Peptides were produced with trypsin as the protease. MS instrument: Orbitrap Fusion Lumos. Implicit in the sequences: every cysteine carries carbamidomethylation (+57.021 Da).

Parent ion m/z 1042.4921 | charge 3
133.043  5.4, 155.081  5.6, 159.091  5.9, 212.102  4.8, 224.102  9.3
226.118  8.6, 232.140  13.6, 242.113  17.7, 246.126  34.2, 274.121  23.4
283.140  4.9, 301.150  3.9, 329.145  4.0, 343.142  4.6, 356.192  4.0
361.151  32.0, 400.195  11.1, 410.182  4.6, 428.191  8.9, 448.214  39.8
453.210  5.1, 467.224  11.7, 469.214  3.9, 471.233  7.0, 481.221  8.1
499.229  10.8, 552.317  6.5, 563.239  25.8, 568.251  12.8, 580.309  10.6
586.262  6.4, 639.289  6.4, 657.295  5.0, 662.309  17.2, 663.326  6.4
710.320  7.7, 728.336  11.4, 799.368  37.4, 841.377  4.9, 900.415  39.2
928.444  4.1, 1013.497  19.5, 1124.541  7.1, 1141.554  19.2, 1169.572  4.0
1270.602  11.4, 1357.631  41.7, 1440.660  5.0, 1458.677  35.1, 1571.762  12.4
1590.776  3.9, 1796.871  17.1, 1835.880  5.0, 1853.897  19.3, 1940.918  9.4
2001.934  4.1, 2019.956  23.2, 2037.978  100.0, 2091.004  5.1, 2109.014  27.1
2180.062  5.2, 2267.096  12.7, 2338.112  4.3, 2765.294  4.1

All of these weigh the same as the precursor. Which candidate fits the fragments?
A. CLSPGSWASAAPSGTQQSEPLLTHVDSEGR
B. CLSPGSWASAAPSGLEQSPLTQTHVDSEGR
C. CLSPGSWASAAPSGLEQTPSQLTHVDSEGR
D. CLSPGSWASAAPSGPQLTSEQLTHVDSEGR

D

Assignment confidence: 98%
Fragment ions: 232.140 = y2 | 448.214 = y4 | 563.239 = y5 | 662.309 = y6 | 799.368 = y7 | 900.415 = y8 | 1013.497 = y9 | 1141.554 = y10 | 1270.602 = y11 | 1357.631 = y12 | 1458.677 = y13 | 1571.762 = y14 | 1796.871 = y16 | 1853.897 = y17 | 1940.918 = y18 | 2037.978 = y19 | 2109.014 = y20 | 2180.062 = y21 | 2267.096 = y22 | 2338.112 = y23 | 1169.572 = y23 2+ | 274.121 = b2 | 361.151 = b3 | 2765.294 = b27 | 1124.541 = y10-NH3 | 1440.660 = y13-H2O | 1835.880 = y17-H2O | 2019.956 = y19-H2O | 2091.004 = y20-H2O | 343.142 = b3-H2O | 133.043 = a1 | 246.126 = a2 | 155.081 = internal PG | 224.102 = internal SPG-H2O | 226.118 = internal PQ | 242.113 = internal SPG | 283.140 = internal GPQ | 301.150 = internal ASAA | 329.145 = internal SPGS | 428.191 = internal PGSW | 453.210 = internal THVD | 467.224 = internal PSGPQ | 499.229 = internal PGSWA | 580.309 = internal PSGPQL | 586.262 = internal PGSWAS | 159.091 = Imm-W